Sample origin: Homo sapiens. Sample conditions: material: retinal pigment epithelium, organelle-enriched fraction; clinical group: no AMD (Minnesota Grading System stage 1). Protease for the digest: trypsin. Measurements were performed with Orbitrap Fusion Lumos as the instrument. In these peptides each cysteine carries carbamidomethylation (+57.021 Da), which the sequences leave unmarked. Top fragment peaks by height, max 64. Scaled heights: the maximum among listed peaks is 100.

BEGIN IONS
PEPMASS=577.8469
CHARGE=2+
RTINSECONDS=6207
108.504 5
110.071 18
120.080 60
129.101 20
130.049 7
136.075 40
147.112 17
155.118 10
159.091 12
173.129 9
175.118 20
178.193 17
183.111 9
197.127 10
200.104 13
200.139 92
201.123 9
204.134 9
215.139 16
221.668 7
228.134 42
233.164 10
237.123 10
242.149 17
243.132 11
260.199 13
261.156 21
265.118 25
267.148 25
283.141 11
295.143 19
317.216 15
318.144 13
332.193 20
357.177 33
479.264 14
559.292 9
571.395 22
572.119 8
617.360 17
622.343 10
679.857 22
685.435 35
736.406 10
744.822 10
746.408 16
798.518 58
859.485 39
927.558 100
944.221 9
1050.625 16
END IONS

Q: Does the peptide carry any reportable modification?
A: No, nothing to report.

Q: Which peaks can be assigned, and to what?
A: 175.118 -> y1 +R, 571.395 -> y5, 685.435 -> y6 +N, 798.518 -> y7 +L, 927.558 -> y8 +E, 228.134 -> b2 +NL, 357.177 -> b3 +E, 736.406 -> b7-18, 200.139 -> a2

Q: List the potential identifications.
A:
- NLELNGLILR (prob. 99%)

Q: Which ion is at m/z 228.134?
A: The signal at m/z 228.134 is annotated b2: the first 2 residues (NL), charge 1+.

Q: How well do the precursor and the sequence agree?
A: Calculated m/z: 577.8482; error: -2.3 ppm.

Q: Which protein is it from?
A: Centrosomal protein of 78 kDa (CEP78, Q5JTW2), residues 124 to 133.